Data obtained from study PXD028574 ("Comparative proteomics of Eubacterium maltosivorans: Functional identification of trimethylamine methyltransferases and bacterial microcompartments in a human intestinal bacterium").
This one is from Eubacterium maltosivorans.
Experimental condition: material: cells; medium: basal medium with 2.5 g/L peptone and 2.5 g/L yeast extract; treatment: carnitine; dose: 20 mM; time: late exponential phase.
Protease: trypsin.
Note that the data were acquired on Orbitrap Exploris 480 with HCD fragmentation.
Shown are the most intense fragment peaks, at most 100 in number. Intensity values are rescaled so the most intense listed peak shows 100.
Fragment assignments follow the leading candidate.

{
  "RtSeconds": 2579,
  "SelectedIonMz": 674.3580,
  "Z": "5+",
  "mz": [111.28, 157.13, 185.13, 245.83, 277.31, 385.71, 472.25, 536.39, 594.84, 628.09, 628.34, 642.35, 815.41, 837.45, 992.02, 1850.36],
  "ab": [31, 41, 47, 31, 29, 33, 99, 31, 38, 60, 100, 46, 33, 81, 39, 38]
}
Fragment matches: 472.25 (y4); 594.84 (b11^2); 642.35 (y6); 815.41 (b14^2); 992.02 (b19-H2O^2)
Assignment: ANPHILDKVTVDYYGAATAINQLASVAVPEAR
P(correct): 60%
Lower-ranked matches: another sequence or form, 40%